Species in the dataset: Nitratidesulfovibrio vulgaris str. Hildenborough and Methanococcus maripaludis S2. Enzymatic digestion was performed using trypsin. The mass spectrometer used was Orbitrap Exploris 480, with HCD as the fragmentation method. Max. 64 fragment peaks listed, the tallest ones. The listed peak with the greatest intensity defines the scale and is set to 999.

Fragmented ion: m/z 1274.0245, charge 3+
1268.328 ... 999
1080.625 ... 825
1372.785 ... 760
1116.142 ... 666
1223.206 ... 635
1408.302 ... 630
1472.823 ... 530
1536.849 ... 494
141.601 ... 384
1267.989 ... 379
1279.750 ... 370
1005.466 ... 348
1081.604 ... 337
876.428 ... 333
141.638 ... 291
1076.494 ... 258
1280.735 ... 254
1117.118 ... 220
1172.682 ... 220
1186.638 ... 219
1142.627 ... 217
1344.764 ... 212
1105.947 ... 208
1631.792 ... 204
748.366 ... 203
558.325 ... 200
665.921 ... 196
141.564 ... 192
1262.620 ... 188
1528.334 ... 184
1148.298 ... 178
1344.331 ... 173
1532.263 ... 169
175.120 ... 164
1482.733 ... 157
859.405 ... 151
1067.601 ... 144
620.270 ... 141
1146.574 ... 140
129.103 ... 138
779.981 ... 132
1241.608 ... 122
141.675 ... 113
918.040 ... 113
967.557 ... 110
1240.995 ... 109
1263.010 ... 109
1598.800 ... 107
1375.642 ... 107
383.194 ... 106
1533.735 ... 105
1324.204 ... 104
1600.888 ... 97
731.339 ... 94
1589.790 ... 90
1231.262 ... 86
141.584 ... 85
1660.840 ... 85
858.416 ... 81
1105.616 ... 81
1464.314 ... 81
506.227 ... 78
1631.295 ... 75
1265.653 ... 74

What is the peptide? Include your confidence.
VYDQNKQEAGEITLAPEVFEVEVRPEILHLVVR 99%

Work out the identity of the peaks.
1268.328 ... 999 precursor-17^3+
1080.625 ... 825 y18^2+
1372.785 ... 760 y24^2+
1116.142 ... 666 y19^2+
1223.206 ... 635 y21^2+
1408.302 ... 630 y25^2+
1472.823 ... 530 y26^2+
1536.849 ... 494 y27^2+
141.601 ... 384 ?
1267.989 ... 379 ?
1279.750 ... 370 y22^2+
1005.466 ... 348 b8
1081.604 ... 337 ?
876.428 ... 333 b7
141.638 ... 291 ?
1076.494 ... 258 b9
1280.735 ... 254 ?
1117.118 ... 220 ?
1172.682 ... 220 y20^2+
1186.638 ... 219 y31^3+
1142.627 ... 217 ?
1344.764 ... 212 ?
1105.947 ... 208 ?
1631.792 ... 204 ?
748.366 ... 203 b6
558.325 ... 200 ?
665.921 ... 196 y11^2+
141.564 ... 192 ?
1262.620 ... 188 ?
1528.334 ... 184 y27-17^2+
1148.298 ... 178 y30^3+
1344.331 ... 173 ?
1532.263 ... 169 ?
175.120 ... 164 y1
1482.733 ... 157 ?
859.405 ... 151 b7-17
1067.601 ... 144 ?
620.270 ... 141 b5
1146.574 ... 140 ?
129.103 ... 138 ?
779.981 ... 132 y13^2+
1241.608 ... 122 ?
141.675 ... 113 ?
918.040 ... 113 y15^2+
967.557 ... 110 y16^2+
1240.995 ... 109 y32^3+
1263.010 ... 109 ?
1598.800 ... 107 ?
1375.642 ... 107 b12
383.194 ... 106 ?
1533.735 ... 105 ?
1324.204 ... 104 ?
1600.888 ... 97 y28^2+
731.339 ... 94 b6-17
1589.790 ... 90 b14
1231.262 ... 86 ?
141.584 ... 85 ?
1660.840 ... 85 b15
858.416 ... 81 b7-18
1105.616 ... 81 ?
1464.314 ... 81 y26-17^2+
506.227 ... 78 b4
1631.295 ... 75 ?
1265.653 ... 74 ?